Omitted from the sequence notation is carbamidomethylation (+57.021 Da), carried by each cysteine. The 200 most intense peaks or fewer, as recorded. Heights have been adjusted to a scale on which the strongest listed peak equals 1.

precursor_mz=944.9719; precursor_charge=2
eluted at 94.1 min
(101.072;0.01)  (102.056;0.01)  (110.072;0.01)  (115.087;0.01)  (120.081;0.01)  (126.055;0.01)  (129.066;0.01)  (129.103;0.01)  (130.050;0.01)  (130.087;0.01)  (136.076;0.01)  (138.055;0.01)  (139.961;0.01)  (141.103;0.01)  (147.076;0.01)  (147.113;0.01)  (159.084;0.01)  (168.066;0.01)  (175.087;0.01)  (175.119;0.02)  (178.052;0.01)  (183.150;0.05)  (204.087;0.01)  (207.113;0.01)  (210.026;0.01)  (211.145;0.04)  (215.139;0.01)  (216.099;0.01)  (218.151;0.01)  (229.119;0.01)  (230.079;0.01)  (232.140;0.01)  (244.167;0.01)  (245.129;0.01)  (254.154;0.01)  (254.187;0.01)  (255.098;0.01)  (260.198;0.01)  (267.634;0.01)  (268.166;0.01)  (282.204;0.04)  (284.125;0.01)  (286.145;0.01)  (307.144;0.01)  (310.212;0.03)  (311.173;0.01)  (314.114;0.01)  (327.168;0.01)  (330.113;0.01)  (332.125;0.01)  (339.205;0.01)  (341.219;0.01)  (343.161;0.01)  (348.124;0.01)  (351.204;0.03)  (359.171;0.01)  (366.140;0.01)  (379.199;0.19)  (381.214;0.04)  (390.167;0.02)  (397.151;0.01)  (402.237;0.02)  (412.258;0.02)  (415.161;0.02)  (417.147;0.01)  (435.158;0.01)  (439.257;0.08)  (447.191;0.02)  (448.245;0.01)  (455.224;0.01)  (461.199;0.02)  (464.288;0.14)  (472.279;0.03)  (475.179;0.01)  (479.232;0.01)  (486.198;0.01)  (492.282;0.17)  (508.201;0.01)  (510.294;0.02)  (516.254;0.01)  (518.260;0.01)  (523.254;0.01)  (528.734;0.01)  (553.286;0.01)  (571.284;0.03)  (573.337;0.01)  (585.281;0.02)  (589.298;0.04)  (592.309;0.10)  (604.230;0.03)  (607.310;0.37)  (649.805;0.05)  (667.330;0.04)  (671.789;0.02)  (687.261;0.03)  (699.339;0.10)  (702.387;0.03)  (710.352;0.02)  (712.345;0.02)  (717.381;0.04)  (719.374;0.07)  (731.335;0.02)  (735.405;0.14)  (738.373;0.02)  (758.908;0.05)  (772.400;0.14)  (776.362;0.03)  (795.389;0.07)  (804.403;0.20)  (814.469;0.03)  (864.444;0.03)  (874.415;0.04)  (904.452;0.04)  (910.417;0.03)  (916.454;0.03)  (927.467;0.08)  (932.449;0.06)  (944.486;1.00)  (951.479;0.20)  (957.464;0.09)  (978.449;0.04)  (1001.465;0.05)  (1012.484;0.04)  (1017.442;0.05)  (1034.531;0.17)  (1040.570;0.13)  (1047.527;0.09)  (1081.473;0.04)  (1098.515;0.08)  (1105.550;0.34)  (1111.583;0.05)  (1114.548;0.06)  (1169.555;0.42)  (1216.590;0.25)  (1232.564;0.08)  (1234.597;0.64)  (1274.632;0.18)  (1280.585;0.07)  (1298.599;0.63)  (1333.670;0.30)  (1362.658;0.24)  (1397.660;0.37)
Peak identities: 101.072 is immonium Q | 102.056 is immonium E | 129.103 is y1-H2O | 130.087 is y1-NH3 | 136.076 is immonium Y | 147.113 is y1 | 183.150 is internal PL-CO | 211.145 is internal PL | 218.151 is y2 | 229.119 is internal VE | 254.154 is a3 | 268.166 is internal VAP | 310.212 is internal PLV | 330.113 is internal EAM[Oxidation]-H2O | 348.124 is internal EAM[Oxidation] | 351.204 is a4 | 379.199 is b4 | 381.214 is y3 | 390.167 is internal PEY | 435.158 is internal EAM[Oxidation]S | 439.257 is internal PLVE | 447.191 is internal VEAM[Oxidation] | 464.288 is a5 | 492.282 is b5 | 510.294 is internal PLVEA | 518.260 is internal KPEY | 573.337 is b6-H2O | 585.281 is y10++ | 589.298 is y5-H2O | 607.310 is y5 | 649.805 is y11++ | 699.339 is y12++ | 702.387 is b7-H2O | 735.405 is y6 | 772.400 is y14-CH4SO++ | 804.403 is y14++ | 864.444 is y7 | 951.479 is y8 | 1098.515 is y9 | 1105.550 is y10-CH4SO | 1169.555 is y10 | 1234.597 is y11-CH4SO | 1280.585 is y11-H2O | 1298.599 is y11 | 1333.670 is y12-CH4SO | 1362.658 is b13-NH3 | 1397.660 is y12
Assignment: [Gln->pyro-Glu]-QVAPLVEAM[Oxidation]SEKPEYAK (prob. 99%)
Mods: cyclisation to pyroglutamate on the N-terminus and oxidation on M9 | Formula: C84H133N19O28S | Monoisotopic mass: 1887.9288 Da | Matched intensity: 59% | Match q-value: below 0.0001 | Taxon: Toxoplasma gondii | Residues whose order the peaks leave open: Q1-A3, P13-E14

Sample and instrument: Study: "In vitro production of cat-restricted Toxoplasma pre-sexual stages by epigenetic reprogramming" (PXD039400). The study's record names Homo sapiens and Toxoplasma gondii RH. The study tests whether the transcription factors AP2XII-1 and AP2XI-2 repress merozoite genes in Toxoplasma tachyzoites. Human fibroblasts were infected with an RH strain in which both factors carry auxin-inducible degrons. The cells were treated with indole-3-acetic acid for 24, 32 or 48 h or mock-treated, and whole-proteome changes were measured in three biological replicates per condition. Digestion enzyme: trypsin. Data were collected on Q Exactive HF.